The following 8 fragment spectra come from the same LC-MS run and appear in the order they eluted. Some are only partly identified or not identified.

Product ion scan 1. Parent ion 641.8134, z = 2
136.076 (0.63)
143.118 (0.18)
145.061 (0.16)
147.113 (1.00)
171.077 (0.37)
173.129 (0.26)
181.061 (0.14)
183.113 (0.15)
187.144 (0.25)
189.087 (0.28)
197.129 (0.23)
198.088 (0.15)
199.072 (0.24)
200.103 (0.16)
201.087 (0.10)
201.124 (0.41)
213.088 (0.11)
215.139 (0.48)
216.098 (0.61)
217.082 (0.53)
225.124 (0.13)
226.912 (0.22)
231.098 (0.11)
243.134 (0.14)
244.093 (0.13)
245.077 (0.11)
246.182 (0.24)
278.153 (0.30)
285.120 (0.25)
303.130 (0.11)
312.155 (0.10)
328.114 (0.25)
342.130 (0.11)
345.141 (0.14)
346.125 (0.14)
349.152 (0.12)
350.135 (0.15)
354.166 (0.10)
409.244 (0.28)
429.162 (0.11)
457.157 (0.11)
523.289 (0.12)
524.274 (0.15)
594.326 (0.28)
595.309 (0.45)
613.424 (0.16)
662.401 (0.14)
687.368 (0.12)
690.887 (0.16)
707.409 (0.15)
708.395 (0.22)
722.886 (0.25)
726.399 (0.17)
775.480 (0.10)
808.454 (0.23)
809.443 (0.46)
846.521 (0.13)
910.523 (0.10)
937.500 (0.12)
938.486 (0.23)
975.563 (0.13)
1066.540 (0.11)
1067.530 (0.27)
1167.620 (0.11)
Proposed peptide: TNEETIAN[Deamidated]YVK (80%); or TN[Deamidated]EETIANYVK (15%)
Fragment assignments for the leading candidate:
136.076 (0.63) (imm(Y))
143.118 (0.18) (unassigned)
145.061 (0.16) (unassigned)
147.113 (1.00) (y1)
171.077 (0.37) (unassigned)
173.129 (0.26) (unassigned)
181.061 (0.14) (unassigned)
183.113 (0.15) (unassigned)
187.144 (0.25) (unassigned)
189.087 (0.28) (unassigned)
197.129 (0.23) (unassigned)
198.088 (0.15) (b2-H2O)
199.072 (0.24) (b2-NH3)
200.103 (0.16) (unassigned)
201.087 (0.10) (unassigned)
201.124 (0.41) (unassigned)
213.088 (0.11) (unassigned)
215.139 (0.48) (unassigned)
216.098 (0.61) (b2)
217.082 (0.53) (unassigned)
225.124 (0.13) (unassigned)
226.912 (0.22) (unassigned)
231.098 (0.11) (unassigned)
243.134 (0.14) (unassigned)
244.093 (0.13) (unassigned)
245.077 (0.11) (unassigned)
246.182 (0.24) (y2)
278.153 (0.30) (unassigned)
285.120 (0.25) (unassigned)
303.130 (0.11) (unassigned)
312.155 (0.10) (unassigned)
328.114 (0.25) (b3-NH3)
342.130 (0.11) (unassigned)
345.141 (0.14) (b3)
346.125 (0.14) (unassigned)
349.152 (0.12) (unassigned)
350.135 (0.15) (int AN[Deamidated]Y)
354.166 (0.10) (unassigned)
409.244 (0.28) (y3)
429.162 (0.11) (unassigned)
457.157 (0.11) (b4-NH3)
523.289 (0.12) (unassigned)
524.274 (0.15) (y4)
594.326 (0.28) (unassigned)
595.309 (0.45) (y5)
613.424 (0.16) (unassigned)
662.401 (0.14) (unassigned)
687.368 (0.12) (unassigned)
690.887 (0.16) (unassigned)
707.409 (0.15) (unassigned)
708.395 (0.22) (y6)
722.886 (0.25) (unassigned)
726.399 (0.17) (unassigned)
775.480 (0.10) (unassigned)
808.454 (0.23) (unassigned)
809.443 (0.46) (y7)
846.521 (0.13) (unassigned)
910.523 (0.10) (unassigned)
937.500 (0.12) (unassigned)
938.486 (0.23) (y8)
975.563 (0.13) (unassigned)
1066.540 (0.11) (unassigned)
1067.530 (0.27) (y9)
1167.620 (0.11) (unassigned)

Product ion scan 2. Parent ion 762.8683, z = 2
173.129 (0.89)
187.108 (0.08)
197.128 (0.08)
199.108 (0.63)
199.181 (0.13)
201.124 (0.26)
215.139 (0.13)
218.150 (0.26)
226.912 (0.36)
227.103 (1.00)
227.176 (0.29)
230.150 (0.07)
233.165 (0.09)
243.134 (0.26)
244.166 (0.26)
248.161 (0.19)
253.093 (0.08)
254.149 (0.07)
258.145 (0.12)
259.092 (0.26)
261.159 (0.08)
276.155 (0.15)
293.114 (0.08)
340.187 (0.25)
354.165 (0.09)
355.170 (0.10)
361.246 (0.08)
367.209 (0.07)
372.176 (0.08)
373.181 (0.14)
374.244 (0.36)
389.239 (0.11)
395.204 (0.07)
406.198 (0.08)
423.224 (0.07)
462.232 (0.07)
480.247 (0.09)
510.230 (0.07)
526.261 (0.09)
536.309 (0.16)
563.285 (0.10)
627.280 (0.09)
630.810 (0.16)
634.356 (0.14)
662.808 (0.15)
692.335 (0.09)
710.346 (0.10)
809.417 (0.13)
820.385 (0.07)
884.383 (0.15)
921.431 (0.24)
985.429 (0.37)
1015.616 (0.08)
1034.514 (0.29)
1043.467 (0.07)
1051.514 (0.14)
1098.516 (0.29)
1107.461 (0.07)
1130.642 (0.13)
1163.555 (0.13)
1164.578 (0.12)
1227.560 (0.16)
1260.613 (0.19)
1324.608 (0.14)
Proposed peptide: TVPELTQEM[Oxidation]FDAK (99%)
Modifications: oxidation on M9 | Calculated monoisotopic mass: 1523.7178 Da | Peptide ends: one end was not made by the enzyme
Fragment assignments:
173.129 (0.89) (a2)
187.108 (0.08) (unassigned)
197.128 (0.08) (unassigned)
199.108 (0.63) (unassigned)
199.181 (0.13) (unassigned)
201.124 (0.26) (b2)
215.139 (0.13) (unassigned)
218.150 (0.26) (y2)
226.912 (0.36) (unassigned)
227.103 (1.00) (unassigned)
227.176 (0.29) (unassigned)
230.150 (0.07) (unassigned)
233.165 (0.09) (unassigned)
243.134 (0.26) (unassigned)
244.166 (0.26) (unassigned)
248.161 (0.19) (unassigned)
253.093 (0.08) (unassigned)
254.149 (0.07) (unassigned)
258.145 (0.12) (unassigned)
259.092 (0.26) (unassigned)
261.159 (0.08) (unassigned)
276.155 (0.15) (unassigned)
293.114 (0.08) (unassigned)
340.187 (0.25) (int PEL)
354.165 (0.09) (unassigned)
355.170 (0.10) (unassigned)
361.246 (0.08) (unassigned)
367.209 (0.07) (unassigned)
372.176 (0.08) (unassigned)
373.181 (0.14) (unassigned)
374.244 (0.36) (unassigned)
389.239 (0.11) (unassigned)
395.204 (0.07) (unassigned)
406.198 (0.08) (unassigned)
423.224 (0.07) (unassigned)
462.232 (0.07) (y4-H2O)
480.247 (0.09) (y4)
510.230 (0.07) (unassigned)
526.261 (0.09) (unassigned)
536.309 (0.16) (unassigned)
563.285 (0.10) (y5-CH4SO)
627.280 (0.09) (y5)
630.810 (0.16) (y11-CH4SO^2+)
634.356 (0.14) (unassigned)
662.808 (0.15) (y11^2+)
692.335 (0.09) (unassigned)
710.346 (0.10) (unassigned)
809.417 (0.13) (unassigned)
820.385 (0.07) (y7-CH4SO)
884.383 (0.15) (y7)
921.431 (0.24) (y8-CH4SO)
985.429 (0.37) (y8)
1015.616 (0.08) (unassigned)
1034.514 (0.29) (y9-CH4SO)
1043.467 (0.07) (unassigned)
1051.514 (0.14) (unassigned)
1098.516 (0.29) (y9)
1107.461 (0.07) (unassigned)
1130.642 (0.13) (unassigned)
1163.555 (0.13) (y10-CH4SO)
1164.578 (0.12) (unassigned)
1227.560 (0.16) (y10)
1260.613 (0.19) (y11-CH4SO)
1324.608 (0.14) (y11)

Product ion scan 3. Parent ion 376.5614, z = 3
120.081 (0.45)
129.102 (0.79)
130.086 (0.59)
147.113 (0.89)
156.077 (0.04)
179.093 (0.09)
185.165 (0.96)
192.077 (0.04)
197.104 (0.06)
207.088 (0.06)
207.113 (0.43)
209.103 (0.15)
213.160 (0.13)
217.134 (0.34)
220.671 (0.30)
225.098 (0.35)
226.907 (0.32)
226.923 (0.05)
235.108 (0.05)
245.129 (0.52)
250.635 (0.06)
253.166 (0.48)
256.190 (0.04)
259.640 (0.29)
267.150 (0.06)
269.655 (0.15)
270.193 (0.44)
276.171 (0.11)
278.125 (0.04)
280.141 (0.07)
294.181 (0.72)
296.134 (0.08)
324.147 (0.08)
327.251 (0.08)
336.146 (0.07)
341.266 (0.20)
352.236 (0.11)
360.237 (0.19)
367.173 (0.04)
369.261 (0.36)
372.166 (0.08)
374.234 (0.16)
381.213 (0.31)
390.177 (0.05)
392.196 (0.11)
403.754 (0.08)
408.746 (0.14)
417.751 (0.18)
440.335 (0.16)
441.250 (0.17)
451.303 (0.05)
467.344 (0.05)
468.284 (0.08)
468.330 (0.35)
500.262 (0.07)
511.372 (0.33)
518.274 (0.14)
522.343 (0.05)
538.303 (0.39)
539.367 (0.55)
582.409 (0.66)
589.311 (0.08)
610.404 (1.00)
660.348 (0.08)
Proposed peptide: IRVVAAHSFK (99%)
Modifications: none | Calculated monoisotopic mass: 1126.6611 Da | Peptide ends: one end was not made by the enzyme
Fragment assignments:
120.081 (0.45) (imm(F))
129.102 (0.79) (y1-H2O)
130.086 (0.59) (y1-NH3)
147.113 (0.89) (y1)
156.077 (0.04) (unassigned)
179.093 (0.09) (unassigned)
185.165 (0.96) (unassigned)
192.077 (0.04) (unassigned)
197.104 (0.06) (int HS-CO)
207.088 (0.06) (int HS-H2O)
207.113 (0.43) (int SF-CO)
209.103 (0.15) (int AH)
213.160 (0.13) (unassigned)
217.134 (0.34) (unassigned)
220.671 (0.30) (unassigned)
225.098 (0.35) (int HS)
226.907 (0.32) (unassigned)
226.923 (0.05) (unassigned)
235.108 (0.05) (int SF)
245.129 (0.52) (unassigned)
250.635 (0.06) (y4-H2O^2+)
253.166 (0.48) (b2-NH3)
256.190 (0.04) (unassigned)
259.640 (0.29) (y4^2+)
267.150 (0.06) (unassigned)
269.655 (0.15) (unassigned)
270.193 (0.44) (b2)
276.171 (0.11) (y2-H2O)
278.125 (0.04) (int AHS-H2O)
280.141 (0.07) (int AAH)
294.181 (0.72) (y2)
296.134 (0.08) (int AHS)
324.147 (0.08) (unassigned)
327.251 (0.08) (unassigned)
336.146 (0.07) (unassigned)
341.266 (0.20) (a3)
352.236 (0.11) (b3-NH3)
360.237 (0.19) (unassigned)
367.173 (0.04) (int AAHS)
369.261 (0.36) (b3)
372.166 (0.08) (int HSF)
374.234 (0.16) (b7^2+)
381.213 (0.31) (y3)
390.177 (0.05) (unassigned)
392.196 (0.11) (unassigned)
403.754 (0.08) (unassigned)
408.746 (0.14) (b8-H2O^2+)
417.751 (0.18) (b8^2+)
440.335 (0.16) (a4)
441.250 (0.17) (unassigned)
451.303 (0.05) (b4-NH3)
467.344 (0.05) (unassigned)
468.284 (0.08) (unassigned)
468.330 (0.35) (b4)
500.262 (0.07) (y4-H2O)
511.372 (0.33) (a5)
518.274 (0.14) (y4)
522.343 (0.05) (b5-NH3)
538.303 (0.39) (unassigned)
539.367 (0.55) (b5)
582.409 (0.66) (a6)
589.311 (0.08) (y5)
610.404 (1.00) (b6)
660.348 (0.08) (y6)

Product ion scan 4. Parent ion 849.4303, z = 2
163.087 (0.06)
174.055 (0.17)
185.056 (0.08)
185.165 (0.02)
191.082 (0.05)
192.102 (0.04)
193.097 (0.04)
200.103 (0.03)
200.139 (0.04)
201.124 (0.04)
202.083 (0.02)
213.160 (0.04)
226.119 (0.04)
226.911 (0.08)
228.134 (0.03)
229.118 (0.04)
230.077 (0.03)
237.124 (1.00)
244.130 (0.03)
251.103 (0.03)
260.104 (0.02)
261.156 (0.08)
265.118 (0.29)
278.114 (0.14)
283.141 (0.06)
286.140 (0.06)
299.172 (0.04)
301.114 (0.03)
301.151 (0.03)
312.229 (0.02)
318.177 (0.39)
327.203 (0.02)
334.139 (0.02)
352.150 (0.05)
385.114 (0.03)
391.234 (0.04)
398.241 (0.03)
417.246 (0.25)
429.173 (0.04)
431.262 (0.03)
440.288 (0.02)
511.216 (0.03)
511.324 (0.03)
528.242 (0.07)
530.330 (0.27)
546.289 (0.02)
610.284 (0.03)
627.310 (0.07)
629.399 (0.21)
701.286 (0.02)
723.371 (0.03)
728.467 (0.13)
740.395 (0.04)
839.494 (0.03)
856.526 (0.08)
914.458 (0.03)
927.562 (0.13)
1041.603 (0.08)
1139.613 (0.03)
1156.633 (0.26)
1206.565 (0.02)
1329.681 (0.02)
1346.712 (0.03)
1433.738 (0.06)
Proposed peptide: TYSW[Trp->Kynurenin]DNAQVVLVGNK (90%)
Modifications: oxidation to kynurenine on W4 | Calculated monoisotopic mass: 1696.8420 Da
Fragment assignments:
163.087 (0.06) (unassigned)
174.055 (0.17) (unassigned)
185.056 (0.08) (unassigned)
185.165 (0.02) (int VL-CO)
191.082 (0.05) (unassigned)
192.102 (0.04) (unassigned)
193.097 (0.04) (unassigned)
200.103 (0.03) (int AQ)
200.139 (0.04) (int QV-CO)
201.124 (0.04) (unassigned)
202.083 (0.02) (int DN-CO)
213.160 (0.04) (int VL)
226.119 (0.04) (unassigned)
226.911 (0.08) (unassigned)
228.134 (0.03) (int QV)
229.118 (0.04) (unassigned)
230.077 (0.03) (int DN)
237.124 (1.00) (a2)
244.130 (0.03) (y2-NH3)
251.103 (0.03) (int YS)
260.104 (0.02) (int SW[Trp->Kynurenin]-H2O)
261.156 (0.08) (y2)
265.118 (0.29) (b2)
278.114 (0.14) (int SW[Trp->Kynurenin])
283.141 (0.06) (unassigned)
286.140 (0.06) (unassigned)
299.172 (0.04) (int AQV)
301.114 (0.03) (int DNA)
301.151 (0.03) (y3-NH3)
312.229 (0.02) (int VVL)
318.177 (0.39) (y3)
327.203 (0.02) (int QVV)
334.139 (0.02) (b3-H2O)
352.150 (0.05) (b3)
385.114 (0.03) (unassigned)
391.234 (0.04) (unassigned)
398.241 (0.03) (int AQVV)
417.246 (0.25) (y4)
429.173 (0.04) (int DNAQ)
431.262 (0.03) (unassigned)
440.288 (0.02) (int QVVL)
511.216 (0.03) (unassigned)
511.324 (0.03) (unassigned)
528.242 (0.07) (unassigned)
530.330 (0.27) (y5)
546.289 (0.02) (unassigned)
610.284 (0.03) (unassigned)
627.310 (0.07) (unassigned)
629.399 (0.21) (y6)
701.286 (0.02) (unassigned)
723.371 (0.03) (unassigned)
728.467 (0.13) (y7)
740.395 (0.04) (unassigned)
839.494 (0.03) (y8-NH3)
856.526 (0.08) (y8)
914.458 (0.03) (unassigned)
927.562 (0.13) (y9)
1041.603 (0.08) (y10)
1139.613 (0.03) (y11-NH3)
1156.633 (0.26) (y11)
1206.565 (0.02) (unassigned)
1329.681 (0.02) (y12-NH3)
1346.712 (0.03) (y12)
1433.738 (0.06) (y13)

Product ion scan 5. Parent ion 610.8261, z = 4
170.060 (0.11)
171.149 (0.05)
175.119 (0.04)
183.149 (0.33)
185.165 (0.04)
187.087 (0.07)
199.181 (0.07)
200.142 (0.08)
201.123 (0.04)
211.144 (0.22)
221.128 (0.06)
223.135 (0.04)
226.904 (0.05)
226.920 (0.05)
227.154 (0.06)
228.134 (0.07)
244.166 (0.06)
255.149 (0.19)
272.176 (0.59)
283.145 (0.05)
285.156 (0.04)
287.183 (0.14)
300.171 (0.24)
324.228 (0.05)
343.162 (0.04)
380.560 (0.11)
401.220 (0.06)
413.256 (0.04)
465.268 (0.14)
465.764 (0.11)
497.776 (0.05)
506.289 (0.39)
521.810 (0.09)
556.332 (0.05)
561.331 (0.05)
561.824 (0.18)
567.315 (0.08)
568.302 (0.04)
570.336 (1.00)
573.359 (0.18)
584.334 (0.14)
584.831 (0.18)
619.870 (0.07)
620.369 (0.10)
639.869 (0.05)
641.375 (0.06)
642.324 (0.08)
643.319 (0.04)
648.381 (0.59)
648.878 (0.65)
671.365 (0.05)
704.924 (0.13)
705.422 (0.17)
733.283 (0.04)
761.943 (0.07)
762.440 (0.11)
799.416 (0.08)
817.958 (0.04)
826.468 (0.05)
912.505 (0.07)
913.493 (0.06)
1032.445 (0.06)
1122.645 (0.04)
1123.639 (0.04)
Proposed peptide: WIINDM[Oxidation]QN[Deamidated]LGVPIIQDGGRRK (55%); or WIINDM[Oxidation]Q[Deamidated]NLGVPIIQDGGRRK (45%)
Fragment assignments for the leading candidate:
170.060 (0.11) (unassigned)
171.149 (0.05) (unassigned)
175.119 (0.04) (unassigned)
183.149 (0.33) (int PI-CO)
185.165 (0.04) (unassigned)
187.087 (0.07) (unassigned)
199.181 (0.07) (unassigned)
200.142 (0.08) (unassigned)
201.123 (0.04) (unassigned)
211.144 (0.22) (int PI)
221.128 (0.06) (unassigned)
223.135 (0.04) (unassigned)
226.904 (0.05) (unassigned)
226.920 (0.05) (unassigned)
227.154 (0.06) (unassigned)
228.134 (0.07) (int IN)
244.166 (0.06) (unassigned)
255.149 (0.19) (unassigned)
272.176 (0.59) (a2)
283.145 (0.05) (unassigned)
285.156 (0.04) (unassigned)
287.183 (0.14) (y5^2+)
300.171 (0.24) (b2)
324.228 (0.05) (int PII)
343.162 (0.04) (int IND)
380.560 (0.11) (y10^3+)
401.220 (0.06) (unassigned)
413.256 (0.04) (b3)
465.268 (0.14) (y8^2+)
465.764 (0.11) (unassigned)
497.776 (0.05) (unassigned)
506.289 (0.39) (unassigned)
521.810 (0.09) (y9^2+)
556.332 (0.05) (y5-NH3)
561.331 (0.05) (y10-H2O^2+)
561.824 (0.18) (y10-NH3^2+)
567.315 (0.08) (int PIIQD)
568.302 (0.04) (unassigned)
570.336 (1.00) (y10^2+)
573.359 (0.18) (y5)
584.334 (0.14) (unassigned)
584.831 (0.18) (unassigned)
619.870 (0.07) (y11^2+)
620.369 (0.10) (y11^2+ 13C)
639.869 (0.05) (y12-NH3^2+)
641.375 (0.06) (unassigned)
642.324 (0.08) (b5)
643.319 (0.04) (unassigned)
648.381 (0.59) (y12^2+)
648.878 (0.65) (y12^2+ 13C)
671.365 (0.05) (y6-NH3)
704.924 (0.13) (y13^2+)
705.422 (0.17) (y13^2+ 13C)
733.283 (0.04) (unassigned)
761.943 (0.07) (unassigned)
762.440 (0.11) (y14^2+)
799.416 (0.08) (y7-NH3)
817.958 (0.04) (y15-NH3^2+)
826.468 (0.05) (y15^2+)
912.505 (0.07) (y8-NH3)
913.493 (0.06) (unassigned)
1032.445 (0.06) (b8)
1122.645 (0.04) (y10-NH3)
1123.639 (0.04) (y10-NH3 13C)

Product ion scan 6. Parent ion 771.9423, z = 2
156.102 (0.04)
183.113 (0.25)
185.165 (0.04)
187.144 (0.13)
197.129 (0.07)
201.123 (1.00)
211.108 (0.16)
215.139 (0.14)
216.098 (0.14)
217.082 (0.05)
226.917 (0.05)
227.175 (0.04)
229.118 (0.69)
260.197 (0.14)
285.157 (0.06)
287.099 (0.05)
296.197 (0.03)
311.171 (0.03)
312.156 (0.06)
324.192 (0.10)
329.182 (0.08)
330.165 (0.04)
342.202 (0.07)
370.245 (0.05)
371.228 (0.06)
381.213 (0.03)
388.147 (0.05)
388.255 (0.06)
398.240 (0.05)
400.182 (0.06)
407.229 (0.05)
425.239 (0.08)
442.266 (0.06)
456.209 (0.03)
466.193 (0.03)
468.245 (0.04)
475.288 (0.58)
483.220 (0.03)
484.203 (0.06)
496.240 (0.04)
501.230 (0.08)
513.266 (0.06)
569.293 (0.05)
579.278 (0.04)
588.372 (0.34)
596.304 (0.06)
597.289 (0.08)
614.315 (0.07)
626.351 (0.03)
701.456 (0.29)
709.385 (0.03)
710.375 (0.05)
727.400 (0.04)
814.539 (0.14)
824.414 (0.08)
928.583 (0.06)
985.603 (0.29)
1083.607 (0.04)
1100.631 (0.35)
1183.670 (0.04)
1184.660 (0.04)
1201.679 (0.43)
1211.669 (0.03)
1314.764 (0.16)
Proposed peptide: Q[Deamidated]VLTDGNLLISQIK (99%)
Modifications: deamidation on Q1 | Calculated monoisotopic mass: 1541.8665 Da
Fragment assignments:
156.102 (0.04) (unassigned)
183.113 (0.25) (unassigned)
185.165 (0.04) (unassigned)
187.144 (0.13) (int LT-CO)
197.129 (0.07) (int LT-H2O)
201.123 (1.00) (a2)
211.108 (0.16) (b2-H2O)
215.139 (0.14) (int LT)
216.098 (0.14) (int SQ)
217.082 (0.05) (int TD)
226.917 (0.05) (unassigned)
227.175 (0.04) (int LL)
229.118 (0.69) (b2)
260.197 (0.14) (y2)
285.157 (0.06) (int GNL)
287.099 (0.05) (int DGN)
296.197 (0.03) (unassigned)
311.171 (0.03) (int ISQ-H2O)
312.156 (0.06) (int LTD-H2O)
324.192 (0.10) (b3-H2O)
329.182 (0.08) (int ISQ)
330.165 (0.04) (int LTD)
342.202 (0.07) (b3)
370.245 (0.05) (y3-H2O)
371.228 (0.06) (y3-NH3)
381.213 (0.03) (unassigned)
388.147 (0.05) (int TDGN)
388.255 (0.06) (y3)
398.240 (0.05) (int GNLL)
400.182 (0.06) (int DGNL)
407.229 (0.05) (unassigned)
425.239 (0.08) (b4-H2O)
442.266 (0.06) (int LISQ)
456.209 (0.03) (unassigned)
466.193 (0.03) (unassigned)
468.245 (0.04) (unassigned)
475.288 (0.58) (y4)
483.220 (0.03) (unassigned)
484.203 (0.06) (unassigned)
496.240 (0.04) (unassigned)
501.230 (0.08) (unassigned)
513.266 (0.06) (unassigned)
569.293 (0.05) (unassigned)
579.278 (0.04) (unassigned)
588.372 (0.34) (y5)
596.304 (0.06) (unassigned)
597.289 (0.08) (b6-H2O)
614.315 (0.07) (unassigned)
626.351 (0.03) (unassigned)
701.456 (0.29) (y6)
709.385 (0.03) (unassigned)
710.375 (0.05) (unassigned)
727.400 (0.04) (unassigned)
814.539 (0.14) (y7)
824.414 (0.08) (b8-H2O)
928.583 (0.06) (y8)
985.603 (0.29) (y9)
1083.607 (0.04) (y10-NH3)
1100.631 (0.35) (y10)
1183.670 (0.04) (y11-H2O)
1184.660 (0.04) (y11-NH3)
1201.679 (0.43) (y11)
1211.669 (0.03) (unassigned)
1314.764 (0.16) (y12)

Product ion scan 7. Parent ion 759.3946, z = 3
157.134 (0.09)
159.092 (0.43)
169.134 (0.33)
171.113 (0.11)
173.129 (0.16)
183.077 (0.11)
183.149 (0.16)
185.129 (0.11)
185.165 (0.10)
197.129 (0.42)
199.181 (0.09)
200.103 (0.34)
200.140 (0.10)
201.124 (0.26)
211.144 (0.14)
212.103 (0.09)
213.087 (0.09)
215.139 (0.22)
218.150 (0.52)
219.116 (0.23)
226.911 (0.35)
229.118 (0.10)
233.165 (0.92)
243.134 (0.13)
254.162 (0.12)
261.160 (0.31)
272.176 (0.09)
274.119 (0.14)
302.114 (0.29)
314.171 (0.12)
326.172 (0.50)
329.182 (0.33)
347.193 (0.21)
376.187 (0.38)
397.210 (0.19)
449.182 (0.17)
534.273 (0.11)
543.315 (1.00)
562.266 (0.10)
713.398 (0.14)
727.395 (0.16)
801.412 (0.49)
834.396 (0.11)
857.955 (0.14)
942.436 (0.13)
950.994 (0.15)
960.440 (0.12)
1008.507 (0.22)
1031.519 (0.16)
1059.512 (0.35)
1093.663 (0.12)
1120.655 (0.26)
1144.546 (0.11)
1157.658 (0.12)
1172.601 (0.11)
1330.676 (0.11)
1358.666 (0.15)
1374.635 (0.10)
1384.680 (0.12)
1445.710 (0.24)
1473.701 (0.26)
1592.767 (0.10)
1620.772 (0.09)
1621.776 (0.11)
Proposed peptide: IFDWIPRPYTN[Deamidated]ETVPVEAK (80%)
Fragment assignments:
157.134 (0.09) (unassigned)
159.092 (0.43) (imm(W))
169.134 (0.33) (int VP-CO)
171.113 (0.11) (unassigned)
173.129 (0.16) (unassigned)
183.077 (0.11) (unassigned)
183.149 (0.16) (int IP-CO)
185.129 (0.11) (unassigned)
185.165 (0.10) (unassigned)
197.129 (0.42) (int VP)
199.181 (0.09) (unassigned)
200.103 (0.34) (unassigned)
200.140 (0.10) (y2-H2O)
201.124 (0.26) (y2-NH3)
211.144 (0.14) (int IP)
212.103 (0.09) (unassigned)
213.087 (0.09) (unassigned)
215.139 (0.22) (unassigned)
218.150 (0.52) (y2)
219.116 (0.23) (unassigned)
226.911 (0.35) (unassigned)
229.118 (0.10) (int VE)
233.165 (0.92) (a2)
243.134 (0.13) (unassigned)
254.162 (0.12) (int PR)
261.160 (0.31) (b2)
272.176 (0.09) (unassigned)
274.119 (0.14) (int DW-CO)
302.114 (0.29) (int DW)
314.171 (0.12) (unassigned)
326.172 (0.50) (int PVE)
329.182 (0.33) (y3-H2O)
347.193 (0.21) (y3)
376.187 (0.38) (b3)
397.210 (0.19) (int PVEA)
449.182 (0.17) (int FDW)
534.273 (0.11) (a4)
543.315 (1.00) (y5)
562.266 (0.10) (b4)
713.398 (0.14) (unassigned)
727.395 (0.16) (unassigned)
801.412 (0.49) (y14^2+)
834.396 (0.11) (unassigned)
857.955 (0.14) (y15^2+)
942.436 (0.13) (unassigned)
950.994 (0.15) (y16^2+)
960.440 (0.12) (unassigned)
1008.507 (0.22) (y17^2+)
1031.519 (0.16) (unassigned)
1059.512 (0.35) (unassigned)
1093.663 (0.12) (unassigned)
1120.655 (0.26) (unassigned)
1144.546 (0.11) (unassigned)
1157.658 (0.12) (unassigned)
1172.601 (0.11) (unassigned)
1330.676 (0.11) (unassigned)
1358.666 (0.15) (unassigned)
1374.635 (0.10) (unassigned)
1384.680 (0.12) (unassigned)
1445.710 (0.24) (unassigned)
1473.701 (0.26) (unassigned)
1592.767 (0.10) (unassigned)
1620.772 (0.09) (unassigned)
1621.776 (0.11) (unassigned)

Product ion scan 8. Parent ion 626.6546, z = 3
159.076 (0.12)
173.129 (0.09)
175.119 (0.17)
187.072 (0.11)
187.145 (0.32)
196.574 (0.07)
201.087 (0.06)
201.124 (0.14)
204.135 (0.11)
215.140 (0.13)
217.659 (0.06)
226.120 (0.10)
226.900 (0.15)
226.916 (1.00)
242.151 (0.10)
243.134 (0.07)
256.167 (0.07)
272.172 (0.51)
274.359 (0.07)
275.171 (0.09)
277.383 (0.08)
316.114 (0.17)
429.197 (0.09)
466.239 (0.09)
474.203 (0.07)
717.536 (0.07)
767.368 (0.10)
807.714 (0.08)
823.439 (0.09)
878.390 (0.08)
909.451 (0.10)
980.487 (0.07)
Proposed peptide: DAEIVGLGAAAAAETAFGSR picked at isotope +1 (90%)
Modifications: none | Calculated monoisotopic mass: 1875.9327 Da
Fragment assignments:
159.076 (0.12) (a2)
173.129 (0.09) (unassigned)
175.119 (0.17) (y1)
187.072 (0.11) (b2)
187.145 (0.32) (unassigned)
196.574 (0.07) (unassigned)
201.087 (0.06) (unassigned)
201.124 (0.14) (unassigned)
204.135 (0.11) (unassigned)
215.140 (0.13) (unassigned)
217.659 (0.06) (unassigned)
226.120 (0.10) (unassigned)
226.900 (0.15) (unassigned)
226.916 (1.00) (unassigned)
242.151 (0.10) (int LGA)
243.134 (0.07) (unassigned)
256.167 (0.07) (unassigned)
272.172 (0.51) (unassigned)
274.359 (0.07) (unassigned)
275.171 (0.09) (unassigned)
277.383 (0.08) (unassigned)
316.114 (0.17) (b3)
429.197 (0.09) (b4)
466.239 (0.09) (y4)
474.203 (0.07) (unassigned)
717.536 (0.07) (unassigned)
767.368 (0.10) (y7)
807.714 (0.08) (unassigned)
823.439 (0.09) (unassigned)
878.390 (0.08) (unassigned)
909.451 (0.10) (y9)
980.487 (0.07) (y10)

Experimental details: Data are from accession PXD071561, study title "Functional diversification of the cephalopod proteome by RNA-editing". Source species: Doryteuthis pealeii. Multi-protease digestion; acetyl-lysine, ADP-ribosylation remnant (snake venom phosphodiesterase) and ubiquitin remnant enrichments with matching abundance runs; LC-MS/MS on an Orbitrap Exploris 480. Digested with trypsin. Instrument used: Orbitrap Exploris 480. Fragmentation used: HCD.